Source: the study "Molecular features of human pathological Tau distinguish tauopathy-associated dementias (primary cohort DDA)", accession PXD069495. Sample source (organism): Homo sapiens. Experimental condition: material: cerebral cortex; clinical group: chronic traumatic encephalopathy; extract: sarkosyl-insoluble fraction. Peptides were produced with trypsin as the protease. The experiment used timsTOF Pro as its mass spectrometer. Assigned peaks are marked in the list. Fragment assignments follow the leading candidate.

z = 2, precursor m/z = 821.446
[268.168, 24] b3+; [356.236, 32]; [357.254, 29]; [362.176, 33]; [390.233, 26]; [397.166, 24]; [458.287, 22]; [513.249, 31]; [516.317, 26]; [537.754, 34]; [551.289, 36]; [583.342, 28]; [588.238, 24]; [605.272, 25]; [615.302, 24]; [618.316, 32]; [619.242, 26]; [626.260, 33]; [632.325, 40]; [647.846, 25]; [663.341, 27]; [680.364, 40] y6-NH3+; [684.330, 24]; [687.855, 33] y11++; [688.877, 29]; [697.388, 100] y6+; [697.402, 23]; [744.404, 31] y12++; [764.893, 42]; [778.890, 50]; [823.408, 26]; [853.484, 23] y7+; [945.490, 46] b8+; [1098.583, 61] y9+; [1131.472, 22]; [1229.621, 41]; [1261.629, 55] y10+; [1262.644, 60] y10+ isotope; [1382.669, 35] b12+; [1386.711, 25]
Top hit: GPLLYC[Propionamide]ARPPQDLK (99%)
Formula: C74H120N20O20S | Monoisotopic mass: 1640.8708 Da | Matched intensity: 37% | Bond coverage: 7 of 13 | From protein: Leucine-rich repeat-containing protein 47 (LRRC47, Q8N1G4) | Position in protein: 385-398 | Species: Homo sapiens | Order not shown by the fragments: G1-P2, C6-A7, P9-D12, L13-K14